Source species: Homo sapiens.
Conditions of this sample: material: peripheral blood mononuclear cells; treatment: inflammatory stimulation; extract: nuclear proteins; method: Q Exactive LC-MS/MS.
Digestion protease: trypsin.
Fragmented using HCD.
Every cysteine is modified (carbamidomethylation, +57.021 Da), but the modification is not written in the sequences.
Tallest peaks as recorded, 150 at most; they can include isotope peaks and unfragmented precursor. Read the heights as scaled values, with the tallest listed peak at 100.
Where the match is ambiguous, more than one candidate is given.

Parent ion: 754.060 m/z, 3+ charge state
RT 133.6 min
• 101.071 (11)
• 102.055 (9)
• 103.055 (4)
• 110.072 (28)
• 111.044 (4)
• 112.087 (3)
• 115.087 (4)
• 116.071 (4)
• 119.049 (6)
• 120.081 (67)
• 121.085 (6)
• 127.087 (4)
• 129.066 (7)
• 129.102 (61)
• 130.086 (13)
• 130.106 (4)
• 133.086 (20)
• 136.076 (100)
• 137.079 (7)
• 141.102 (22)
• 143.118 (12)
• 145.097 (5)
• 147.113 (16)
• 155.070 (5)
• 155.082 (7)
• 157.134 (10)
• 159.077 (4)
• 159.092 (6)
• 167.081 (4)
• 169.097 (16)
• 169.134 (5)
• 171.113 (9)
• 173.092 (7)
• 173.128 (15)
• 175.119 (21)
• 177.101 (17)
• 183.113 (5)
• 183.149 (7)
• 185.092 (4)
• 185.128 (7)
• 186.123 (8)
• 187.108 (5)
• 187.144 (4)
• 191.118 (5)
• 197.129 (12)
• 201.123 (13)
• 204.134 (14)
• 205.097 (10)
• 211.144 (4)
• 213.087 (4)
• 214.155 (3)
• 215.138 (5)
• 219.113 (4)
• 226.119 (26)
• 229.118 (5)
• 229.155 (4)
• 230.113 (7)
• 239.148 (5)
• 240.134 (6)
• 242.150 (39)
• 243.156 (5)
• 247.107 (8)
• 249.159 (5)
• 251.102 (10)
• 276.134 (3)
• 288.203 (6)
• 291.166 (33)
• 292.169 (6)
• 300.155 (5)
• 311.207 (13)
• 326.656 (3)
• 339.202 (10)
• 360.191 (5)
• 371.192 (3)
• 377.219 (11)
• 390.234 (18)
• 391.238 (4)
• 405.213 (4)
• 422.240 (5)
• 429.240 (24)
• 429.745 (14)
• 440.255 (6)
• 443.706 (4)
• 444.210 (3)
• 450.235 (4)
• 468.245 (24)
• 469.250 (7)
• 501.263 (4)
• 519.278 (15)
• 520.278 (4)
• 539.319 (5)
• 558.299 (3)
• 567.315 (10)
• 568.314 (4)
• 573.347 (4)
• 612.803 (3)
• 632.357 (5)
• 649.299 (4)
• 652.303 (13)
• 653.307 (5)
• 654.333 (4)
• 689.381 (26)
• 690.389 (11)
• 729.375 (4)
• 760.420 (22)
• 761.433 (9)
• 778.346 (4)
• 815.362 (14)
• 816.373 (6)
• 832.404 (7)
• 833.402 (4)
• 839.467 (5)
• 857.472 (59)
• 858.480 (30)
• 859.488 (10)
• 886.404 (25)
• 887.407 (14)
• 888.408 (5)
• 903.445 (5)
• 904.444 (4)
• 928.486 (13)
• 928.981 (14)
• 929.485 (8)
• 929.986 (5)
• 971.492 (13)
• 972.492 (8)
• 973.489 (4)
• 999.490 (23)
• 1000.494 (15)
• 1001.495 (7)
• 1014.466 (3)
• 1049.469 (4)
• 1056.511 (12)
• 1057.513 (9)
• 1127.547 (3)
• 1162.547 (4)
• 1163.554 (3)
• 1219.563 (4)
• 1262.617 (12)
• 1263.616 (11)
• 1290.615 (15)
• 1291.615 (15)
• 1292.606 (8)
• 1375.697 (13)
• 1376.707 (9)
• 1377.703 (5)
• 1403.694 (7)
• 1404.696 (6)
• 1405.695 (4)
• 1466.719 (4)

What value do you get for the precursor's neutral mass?
2259.158 Da, which is the difference m/z − 1.00728 multiplied by 3.

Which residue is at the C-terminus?
Residue: lysine (K).

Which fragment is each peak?
a2 (101.071); Imm-E (102.055); Imm-R-NH3 (112.087); b2 (129.066); y1-H2O (129.102); y1-NH3 (130.086); y1-H2O isotope (130.106); Imm-Y (136.076); Imm-Y isotope (137.079); y1 (147.113); y2-H2O (186.123); y2-NH3 (187.108); y2 (204.134); a3 (214.155); internal PAG (226.119); b3 (242.150); y3 (291.166); y3 isotope (292.169); internal GLE (300.155); internal LPAG (339.202); internal AGLE (371.192); a4 (377.219); y4 (390.234); y4 isotope (391.238); b4 (405.213); y9++ (429.240); y9++ isotope (429.745); internal PAGLE (468.245); internal PAGLE isotope (469.250); y5-H2O (501.263); y5 (519.278); y5 isotope (520.278); internal PAGLEV (567.315); internal PAGLEV isotope (568.314); y6 (632.357); internal PGPRED (652.303); internal PGPRED isotope (653.307); y7 (689.381); y7 isotope (690.389); y8 (760.420); y9-H2O (839.467); y9 (857.472); y9 isotope (858.480); y9 2nd isotope (859.488); y18++ (928.486); y18++ isotope (928.981); y18++ 2nd isotope (929.485); y18++ 3rd isotope (929.986); b10 (1056.511); b10 isotope (1057.513); b11 (1219.563); a12 (1262.617); a12 isotope (1263.616); b12 (1290.615); b12 isotope (1291.615); a13 (1375.697); a13 isotope (1376.707); a13 2nd isotope (1377.703); b13 (1403.694); b13 isotope (1404.696); b13 2nd isotope (1405.695)

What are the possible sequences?
AGLYPGPREDYALPAGLEVSGK
Estimated confidence: 99%

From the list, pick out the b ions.
b2, b3, b4, b10, b11, b12 and b13.

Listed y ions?
y1, y2, y3, y4, y5, y6, y7, y8, y9 and y18.